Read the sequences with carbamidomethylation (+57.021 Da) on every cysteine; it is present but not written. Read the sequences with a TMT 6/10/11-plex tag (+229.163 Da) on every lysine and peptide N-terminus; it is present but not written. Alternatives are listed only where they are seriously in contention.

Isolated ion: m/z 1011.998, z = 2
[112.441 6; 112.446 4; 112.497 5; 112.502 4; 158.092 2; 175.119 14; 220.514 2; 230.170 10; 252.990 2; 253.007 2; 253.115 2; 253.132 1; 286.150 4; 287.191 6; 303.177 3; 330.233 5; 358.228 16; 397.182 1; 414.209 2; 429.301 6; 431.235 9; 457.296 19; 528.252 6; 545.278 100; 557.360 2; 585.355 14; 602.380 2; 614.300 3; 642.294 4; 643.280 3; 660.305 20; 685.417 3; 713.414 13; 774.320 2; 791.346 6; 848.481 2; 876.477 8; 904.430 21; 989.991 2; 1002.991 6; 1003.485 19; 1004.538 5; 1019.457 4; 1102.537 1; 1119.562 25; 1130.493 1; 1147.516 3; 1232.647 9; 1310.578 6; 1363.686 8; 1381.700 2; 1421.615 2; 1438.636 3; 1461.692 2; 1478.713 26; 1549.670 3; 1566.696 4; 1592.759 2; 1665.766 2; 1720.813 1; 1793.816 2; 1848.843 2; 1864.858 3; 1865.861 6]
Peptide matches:
#1 GAVQQYQDIMN[Deamidated]NQQR, probability 0.99
Molecular formula: C81[13C]4H136N25[15N]O29S; Bond coverage: 14 of 14
Annotated peaks: 158.09: y1-NH3, 175.12: y1, 230.17: intact tag, 286.15: y2-NH3, 287.19: b1, 303.18: y2, 330.23: a2, 358.23: b2, 414.21: y3-NH3, 429.30: a3, 431.24: y3, 457.30: b3, 528.25: y4-NH3, 545.28: y4, 557.36: a4, 585.36: b4, 643.28: y5-NH3, 660.31: y5, 685.42: a5, 713.41: b5, 774.32: y6-NH3, 791.35: y6, 848.48: a6, 876.48: b6, 904.43: y7, 1002.99: precursor-H2O++, 1003.49: precursor-NH3++, 1004.54: b7, 1019.46: y8, 1102.54: b8-NH3, 1119.56: b8, 1130.49: y9-NH3, 1147.52: y9, 1232.65: b9, 1310.58: y10, 1363.69: b10, 1421.62: y11-NH3, 1438.64: y11, 1461.69: b11-NH3, 1478.71: b11, 1549.67: y12-NH3, 1566.70: y12, 1592.76: b12, 1665.77: y13, 1720.81: b13

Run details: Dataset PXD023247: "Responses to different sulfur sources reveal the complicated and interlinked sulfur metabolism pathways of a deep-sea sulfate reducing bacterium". Species of origin: Oceanidesulfovibrio marinus. Sample details: run type: fraction series; strain: CS1; material: cells. Proteolytic enzyme: trypsin. Instrument = Q Exactive Plus; fragmentation = HCD.